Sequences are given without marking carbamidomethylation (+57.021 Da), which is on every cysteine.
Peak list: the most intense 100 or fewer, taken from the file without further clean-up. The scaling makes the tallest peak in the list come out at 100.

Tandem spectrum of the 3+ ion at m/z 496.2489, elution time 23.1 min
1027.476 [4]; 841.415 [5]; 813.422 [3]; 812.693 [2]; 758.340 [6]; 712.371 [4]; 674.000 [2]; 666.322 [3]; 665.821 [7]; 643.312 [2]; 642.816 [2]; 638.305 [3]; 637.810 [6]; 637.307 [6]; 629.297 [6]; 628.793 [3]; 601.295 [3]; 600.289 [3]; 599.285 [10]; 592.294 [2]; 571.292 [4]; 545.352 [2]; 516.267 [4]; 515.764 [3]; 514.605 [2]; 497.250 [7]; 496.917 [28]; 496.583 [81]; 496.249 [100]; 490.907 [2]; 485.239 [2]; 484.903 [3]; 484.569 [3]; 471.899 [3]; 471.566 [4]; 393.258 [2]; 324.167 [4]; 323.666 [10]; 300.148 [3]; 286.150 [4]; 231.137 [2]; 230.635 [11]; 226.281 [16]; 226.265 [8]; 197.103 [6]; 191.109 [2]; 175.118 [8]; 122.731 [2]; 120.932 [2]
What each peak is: 175.118 = y1 | 197.103 = b2-17 | 230.635 = y3^2 | 231.137 = y3^2 M+1 | 286.150 = y2-18 | 300.148 = b6^2 | 323.666 = y5^2 | 324.167 = y5^2 M+1 | 496.249 = prec^3 | 496.583 = prec^3 M+1 | 496.917 = prec^3 M+2 | 497.250 = prec^3 M+3 | 515.764 = y9^2 | 516.267 = y9^2 M+1 | 571.292 = a6 | 592.294 = b11^2 | 599.285 = b6 | 600.289 = b6 M+1 | 601.295 = b6 M+2 | 628.793 = y11-17^2 | 629.297 = y5-17 | 637.307 = y11^2 | 637.810 = y11^2 M+1 | 638.305 = y11^2 M+2 | 712.371 = b7 | 758.340 = y6-17 | 813.422 = a8 | 841.415 = b8 | 1027.476 = b10
Candidate: GRNEAALEADRER
Match confidence: 0.99
Calculated monoisotopic mass: 1485.7284 Da; Precursor error: -2.4 ppm; Bonds covered: 8 of 12; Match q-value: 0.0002; Residues whose order the peaks leave open: G1-R2, N3-E4, A9-D10

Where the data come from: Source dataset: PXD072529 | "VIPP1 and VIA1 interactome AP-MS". The study's record names Synechocystis sp. PCC 6803 and Chlamydomonas reinhardtii. Sample conditions: extract: co-immunoprecipitation eluate, in-gel trypsin digest. Digested with trypsin. Fragmentation method: HCD.